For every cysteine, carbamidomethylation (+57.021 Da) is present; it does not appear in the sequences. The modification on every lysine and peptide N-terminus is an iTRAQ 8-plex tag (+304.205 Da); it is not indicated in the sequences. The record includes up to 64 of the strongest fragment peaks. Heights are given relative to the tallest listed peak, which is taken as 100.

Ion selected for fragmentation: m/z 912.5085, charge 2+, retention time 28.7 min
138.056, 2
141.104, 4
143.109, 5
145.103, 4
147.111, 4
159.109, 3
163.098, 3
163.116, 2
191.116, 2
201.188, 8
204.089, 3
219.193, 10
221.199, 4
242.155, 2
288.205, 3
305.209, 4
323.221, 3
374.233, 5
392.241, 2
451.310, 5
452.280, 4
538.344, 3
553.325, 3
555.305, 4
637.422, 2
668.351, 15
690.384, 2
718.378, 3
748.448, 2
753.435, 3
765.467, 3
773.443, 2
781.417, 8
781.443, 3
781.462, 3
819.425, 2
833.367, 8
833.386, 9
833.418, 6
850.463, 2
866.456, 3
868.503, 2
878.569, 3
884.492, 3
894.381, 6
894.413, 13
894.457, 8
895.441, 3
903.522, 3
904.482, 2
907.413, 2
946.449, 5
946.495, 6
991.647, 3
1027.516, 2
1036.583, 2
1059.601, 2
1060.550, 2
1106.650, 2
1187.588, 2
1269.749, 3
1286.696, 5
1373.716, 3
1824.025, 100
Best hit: SYYDILQVSK
Conf.: almost certain, 99%
Modifications: only the fixed ones
Formula: C70[13C]14H134N18[15N]2O24
Theoretical neutral mass: 1823.0290 Da
Mass error: -14.6 ppm
Cleavages seen: 9 of 9
Source protein: DnaJ protein ERDJ3B (Ahy_A06g027099, A0A445CMM2)
Residues: 27-36
Organism: Arachis hypogaea
Precursor neutral mass: 1823.002 Da
Identified fragments: 392.241 [b1]; 451.310 [y1]; 538.344 [y2]; 555.305 [b2]; 637.422 [y3]; 690.384 [a3]; 718.378 [b3]; 748.448 [y4-NH3]; 765.467 [y4]; 833.386 [b4]; 878.569 [y5]; 903.522 [precursor-H2O 2+]; 946.495 [b5]; 991.647 [y6]; 1269.749 [y8]; 1286.696 [b8]; 1373.716 [b9]; 1824.025 [precursor]

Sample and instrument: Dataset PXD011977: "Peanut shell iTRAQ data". Derived from Arachis hypogaea. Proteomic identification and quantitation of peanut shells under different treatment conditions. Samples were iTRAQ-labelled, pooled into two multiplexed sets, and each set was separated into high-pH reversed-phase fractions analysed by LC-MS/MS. Recorded for this sample: run type: fraction series; material: shell; extract: high-pH reversed-phase peptide fraction; itraq channels: mixed treatment conditions. enzyme=trypsin. The spectra were recorded on TripleTOF 5600.